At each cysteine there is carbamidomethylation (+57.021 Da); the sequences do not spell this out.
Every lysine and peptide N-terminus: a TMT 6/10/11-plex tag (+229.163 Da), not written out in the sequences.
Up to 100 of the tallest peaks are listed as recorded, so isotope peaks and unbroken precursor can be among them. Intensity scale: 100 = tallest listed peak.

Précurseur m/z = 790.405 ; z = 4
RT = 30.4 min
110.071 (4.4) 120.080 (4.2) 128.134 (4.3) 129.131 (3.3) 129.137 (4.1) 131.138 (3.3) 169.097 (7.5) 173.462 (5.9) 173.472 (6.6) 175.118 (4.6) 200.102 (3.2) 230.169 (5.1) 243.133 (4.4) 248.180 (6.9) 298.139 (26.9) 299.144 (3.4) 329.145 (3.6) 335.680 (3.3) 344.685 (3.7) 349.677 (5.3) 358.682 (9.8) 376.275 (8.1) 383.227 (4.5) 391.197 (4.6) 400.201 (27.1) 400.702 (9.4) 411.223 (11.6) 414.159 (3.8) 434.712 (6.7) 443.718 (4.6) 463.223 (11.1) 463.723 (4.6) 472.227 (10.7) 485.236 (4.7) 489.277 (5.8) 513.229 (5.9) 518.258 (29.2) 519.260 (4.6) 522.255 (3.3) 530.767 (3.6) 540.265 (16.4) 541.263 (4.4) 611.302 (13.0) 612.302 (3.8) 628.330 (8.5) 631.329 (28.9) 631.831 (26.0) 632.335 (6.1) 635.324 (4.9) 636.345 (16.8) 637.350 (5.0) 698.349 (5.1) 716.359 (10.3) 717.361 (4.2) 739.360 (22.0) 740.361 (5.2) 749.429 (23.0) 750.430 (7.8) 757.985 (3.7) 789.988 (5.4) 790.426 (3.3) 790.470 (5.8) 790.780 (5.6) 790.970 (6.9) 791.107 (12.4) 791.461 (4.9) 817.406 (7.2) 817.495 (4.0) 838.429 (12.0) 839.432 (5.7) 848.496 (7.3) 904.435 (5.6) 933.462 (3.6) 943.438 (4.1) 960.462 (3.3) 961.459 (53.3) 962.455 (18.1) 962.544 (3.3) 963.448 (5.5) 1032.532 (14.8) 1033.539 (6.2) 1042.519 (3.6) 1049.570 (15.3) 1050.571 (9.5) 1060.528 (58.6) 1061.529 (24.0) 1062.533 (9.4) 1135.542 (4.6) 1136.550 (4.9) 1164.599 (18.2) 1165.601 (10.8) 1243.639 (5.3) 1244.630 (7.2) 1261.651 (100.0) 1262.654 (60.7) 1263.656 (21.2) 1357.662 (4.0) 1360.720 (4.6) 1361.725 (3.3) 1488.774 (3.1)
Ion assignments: 175.118 [y1] | 489.277 [y4] | 636.345 [y5] | 749.429 [y6] | 848.496 [y7] | 962.544 [y8] | 1049.570 [y9] | 1164.599 [y10] | 1261.651 [y11] | 631.329 [y11^2] | 1360.720 [y12] | 1488.774 [y13] | 518.258 [b3] | 716.359 [b5] | 817.406 [b6] | 904.435 [b7] | 961.459 [b8] | 1060.528 [b9] | 1357.662 [b12] | 1243.639 [y11-18] | 1244.630 [y11-17] | 698.349 [b5-18] | 1042.519 [b9-18] | 933.462 [a8] | 1032.532 [a9] | 169.097 [internal PA] | 200.102 [internal AQ] | 243.133 [internal EI] | 298.139 [internal PAE] | 329.145 [internal EAQ] | 411.223 [internal PAEI] | 414.159 [internal PN(+0.98)SN] | 513.229 [internal PN(+0.98)SNV] | 540.265 [internal PAEIE] | 611.302 [internal PAEIEA] | 120.080 [imm F] | 230.169 [whole tag] | 128.134 [reporter ion] | 129.131 [reporter ion] | 129.137 [reporter ion] | 131.138 [reporter ion] | 299.144 [internal PAE M+1] | 519.260 [b3 M+1] | 541.263 [internal PAEIE M+1] | 612.302 [internal PAEIEA M+1] | 631.831 [y11^2 M+1] | 632.335 [y11^2 M+2] | 637.350 [y5 M+1] | 717.361 [b5 M+1] | 750.430 [y6 M+1] | 962.455 [b8 M+1] | 1033.539 [a9 M+1] | 1050.571 [y9 M+1] | 1061.529 [b9 M+1] | 1062.533 [b9 M+2] | 1165.601 [y10 M+1] | 1262.654 [y11 M+1] | 1263.656 [y11 M+2] | 1361.725 [y12 M+1]
Best hit: GACPTTSGVPAEIEAQVPN(+0.98)SNVIFSNIR
Assignment confidence: 99%
Mods: deamidation on N19
Molecular formula: C133[13C]4H221N36[15N]O46S
Monoisotopic mass: 3157.5917 Da
Share of listed intensity explained: 74%
Backbone bonds with an ion: 18 of 27
Source protein: Glucanase (CTHT_0031000, G0S477)
Position in protein: 417-444
Residues the ladder does not order: G1-C3, P4-T5, P10-E12, I13-A15, S25-I27

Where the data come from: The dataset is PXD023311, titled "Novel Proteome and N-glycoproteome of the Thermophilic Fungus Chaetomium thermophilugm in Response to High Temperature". Species: Thermochaetoides thermophila. Experimental condition: strain: CGMCC 3.17990; material: mycelium; medium: CCM medium; time: 3 days growth; temperature: 30, 50 and 55 °C mixed in one TMT set; fraction: 1. Proteins were digested with trypsin. Which instrument and fragmentation? Q Exactive Plus and HCD.